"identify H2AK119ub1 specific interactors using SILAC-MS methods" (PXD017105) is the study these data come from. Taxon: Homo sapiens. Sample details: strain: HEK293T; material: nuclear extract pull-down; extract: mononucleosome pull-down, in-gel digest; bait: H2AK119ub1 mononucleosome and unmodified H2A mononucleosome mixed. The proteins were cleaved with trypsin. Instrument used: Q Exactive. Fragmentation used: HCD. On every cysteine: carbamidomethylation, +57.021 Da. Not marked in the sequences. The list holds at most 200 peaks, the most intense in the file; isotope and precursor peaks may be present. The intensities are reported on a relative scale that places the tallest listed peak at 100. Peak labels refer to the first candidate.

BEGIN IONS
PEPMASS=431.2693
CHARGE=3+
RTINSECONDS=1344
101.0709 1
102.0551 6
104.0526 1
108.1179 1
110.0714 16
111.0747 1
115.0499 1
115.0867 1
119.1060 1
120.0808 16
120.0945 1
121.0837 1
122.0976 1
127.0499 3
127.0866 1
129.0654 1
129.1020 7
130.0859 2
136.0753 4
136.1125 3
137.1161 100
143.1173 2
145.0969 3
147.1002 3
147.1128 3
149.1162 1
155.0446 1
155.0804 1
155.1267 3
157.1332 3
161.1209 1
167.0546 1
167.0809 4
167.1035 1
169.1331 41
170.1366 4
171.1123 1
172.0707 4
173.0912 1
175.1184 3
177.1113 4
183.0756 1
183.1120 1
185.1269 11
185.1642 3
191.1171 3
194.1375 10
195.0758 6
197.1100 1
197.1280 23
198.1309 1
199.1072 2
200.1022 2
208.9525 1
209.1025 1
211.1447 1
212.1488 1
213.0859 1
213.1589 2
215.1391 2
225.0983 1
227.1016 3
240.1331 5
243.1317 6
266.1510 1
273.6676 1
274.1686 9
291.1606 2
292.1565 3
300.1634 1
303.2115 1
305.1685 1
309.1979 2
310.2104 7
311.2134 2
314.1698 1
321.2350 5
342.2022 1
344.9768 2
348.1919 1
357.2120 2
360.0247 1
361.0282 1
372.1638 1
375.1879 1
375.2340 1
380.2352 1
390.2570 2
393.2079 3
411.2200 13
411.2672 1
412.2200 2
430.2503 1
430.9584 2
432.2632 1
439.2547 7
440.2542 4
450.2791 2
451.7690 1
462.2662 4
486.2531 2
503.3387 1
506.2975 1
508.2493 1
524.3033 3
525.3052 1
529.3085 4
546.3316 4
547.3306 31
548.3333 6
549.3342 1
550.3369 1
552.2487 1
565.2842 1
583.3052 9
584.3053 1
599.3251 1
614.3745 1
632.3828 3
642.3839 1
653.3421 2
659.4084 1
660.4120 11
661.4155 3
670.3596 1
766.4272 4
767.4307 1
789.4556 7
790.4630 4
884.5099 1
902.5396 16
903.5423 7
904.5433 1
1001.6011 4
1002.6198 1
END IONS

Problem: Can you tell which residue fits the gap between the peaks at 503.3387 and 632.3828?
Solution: The separation is 129.0441, consistent with glutamate (E) at residue mass 129.0426.

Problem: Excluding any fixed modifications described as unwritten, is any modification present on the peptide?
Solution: Yes. What should be reported: a heavy SILAC label on K2, a heavy SILAC label on R10 and a heavy SILAC label on K11.

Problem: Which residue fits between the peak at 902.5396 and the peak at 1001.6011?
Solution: gap=99.0615; residue=valine (V); residue mass=99.0684

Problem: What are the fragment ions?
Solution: y1 +K[Label:13C(6)15N(2)] 155.1267; y2 +R[Label:13C(6)15N(4)] 321.2350; y2(2+) 161.1209; y3 +E 450.2791; y4 +P 547.3306; y4(2+) 274.1686; y5 +L 660.4120; y6 +E 789.4556; y7 +L 902.5396; y7(2+) 451.7690; y8 +V 1001.6011; b2 +GK[Label:13C(6)15N(2)] 194.1375; b4 +PV 390.2570; b5 +L 503.3387; b6 +E 632.3828; y1-H2O 137.1161; b2-NH3 177.1113; b6-H2O 614.3745; PVL internal 310.2104; VLE internal 342.2022; PER[Label:13C(6)15N(4)] internal 393.2079; PVLE internal 439.2547; LPER[Label:13C(6)15N(4)] internal 506.2975; imm E 102.0551; PVL internal M+1 311.2134; PVLE internal M+1 440.2542; y4 M+1 548.3333; y4 M+2 549.3342; y5 M+1 661.4155; y6 M+1 790.4630; y7 M+1 903.5423; y7 M+2 904.5433

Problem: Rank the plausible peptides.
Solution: GK[Label:13C(6)15N(2)]PVLELPER[Label:13C(6)15N(4)]K[Label:13C(6)15N(2)] (confidence 99%)

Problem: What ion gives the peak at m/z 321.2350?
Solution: The ion y2 gives the peak at m/z 321.2350; it corresponds to the last 2 residues (RK), charge 1+.

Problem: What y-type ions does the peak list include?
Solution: y1, y2, y3, y4, y5, y6, y7 and y8.